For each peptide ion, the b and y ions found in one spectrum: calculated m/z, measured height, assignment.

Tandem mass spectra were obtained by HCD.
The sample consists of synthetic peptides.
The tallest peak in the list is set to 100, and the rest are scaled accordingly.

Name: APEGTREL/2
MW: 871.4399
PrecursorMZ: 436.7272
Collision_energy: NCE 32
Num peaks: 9
132.102 2 y1
169.097 12 b2
298.140 2 b3
401.209 84 y7²⁺
417.246 2 y3
518.293 4 y4
575.315 78 y5
704.357 100 y6
801.410 17 y7

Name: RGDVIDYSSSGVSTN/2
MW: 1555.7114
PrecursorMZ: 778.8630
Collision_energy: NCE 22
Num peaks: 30
133.061 34 y1
234.108 53 y2
321.140 94 y3
329.157 2 b3
420.209 6 y4
428.225 8 b4
453.719 1 b8²⁺
477.230 12 y5
497.235 2 b9²⁺
540.751 1 b10²⁺
541.309 28 b5
564.262 12 y6
569.262 13 b11²⁺
618.796 55 b12²⁺
651.294 12 y7
656.336 18 b6
662.312 23 b13²⁺
712.836 7 b14²⁺
738.326 16 y8
819.400 33 b7
901.390 5 y9
906.432 19 b8
993.464 17 b9
1016.417 5 y10
1080.496 17 b10
1129.501 1 y11
1137.517 33 b11
1236.585 100 b12
1323.618 25 b13
1424.665 5 b14

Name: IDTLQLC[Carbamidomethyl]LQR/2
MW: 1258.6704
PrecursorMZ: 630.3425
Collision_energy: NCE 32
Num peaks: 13
175.119 45 y1
229.118 85 b2
303.178 30 y2
330.166 77 b3
416.262 26 y3
443.250 10 b4
571.309 4 b5
576.292 76 y4
689.376 100 y5
817.435 93 y6
930.519 17 y7
1031.567 13 y8
1146.594 8 y9

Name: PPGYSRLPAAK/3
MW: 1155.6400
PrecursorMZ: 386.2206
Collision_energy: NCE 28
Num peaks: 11
147.113 12 y1
218.150 6 y2
329.669 2 b6²⁺
453.264 2 y8²⁺
470.256 9 b9²⁺
481.775 14 y9²⁺
505.775 10 b10²⁺
530.301 100 y10²⁺
742.457 3 y7
905.520 3 y8
962.542 9 y9

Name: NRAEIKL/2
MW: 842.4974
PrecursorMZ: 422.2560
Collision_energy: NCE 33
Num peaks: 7
132.102 6 y1
260.197 11 y2
271.151 4 b2
342.188 3 b3
471.231 100 b4
584.315 44 b5
712.410 11 b6